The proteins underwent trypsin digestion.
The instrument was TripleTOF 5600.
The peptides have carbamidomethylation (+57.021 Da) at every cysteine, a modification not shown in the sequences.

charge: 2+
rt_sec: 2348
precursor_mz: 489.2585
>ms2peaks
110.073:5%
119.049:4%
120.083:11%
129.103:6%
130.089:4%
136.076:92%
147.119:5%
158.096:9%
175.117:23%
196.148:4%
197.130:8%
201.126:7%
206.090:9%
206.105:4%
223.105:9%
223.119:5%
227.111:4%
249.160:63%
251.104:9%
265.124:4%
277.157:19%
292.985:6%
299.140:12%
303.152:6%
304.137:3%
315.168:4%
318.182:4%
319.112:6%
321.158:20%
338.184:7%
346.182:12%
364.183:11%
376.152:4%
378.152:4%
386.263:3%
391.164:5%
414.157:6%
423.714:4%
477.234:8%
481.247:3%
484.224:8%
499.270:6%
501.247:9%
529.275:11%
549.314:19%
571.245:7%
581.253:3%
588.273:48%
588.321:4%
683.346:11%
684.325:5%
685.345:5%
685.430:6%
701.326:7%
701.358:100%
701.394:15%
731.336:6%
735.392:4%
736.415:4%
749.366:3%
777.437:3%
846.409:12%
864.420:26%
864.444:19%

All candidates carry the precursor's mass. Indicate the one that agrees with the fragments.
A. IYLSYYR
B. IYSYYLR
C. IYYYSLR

A, sequence IYLSYYR. The number of matched b and y ions is 7 for A, 5 for B and 4 for C.

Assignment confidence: confident
Identified fragments: y(1)+ +R at 175.117, y(2)+ +Y at 338.184, y(3)+ +Y at 501.247, y(4)+ +S at 588.273, y(5)+ +L at 701.358, y(6)+ +Y at 864.420, b(2)+ +IY at 277.157, y(2)-NH3+ at 321.158, y(3)-NH3+ at 484.224, y(4)-NH3+ at 571.245, y(5)-H2O+ at 683.346, y(5)-NH3+ at 684.325, y(6)-H2O+ at 846.409, y(6)-H2O++ at 423.714, a(2)+ at 249.160, int(SY-CO) at 223.105, int(SY) at 251.104, int(YLS) at 364.183, imm. Y at 136.076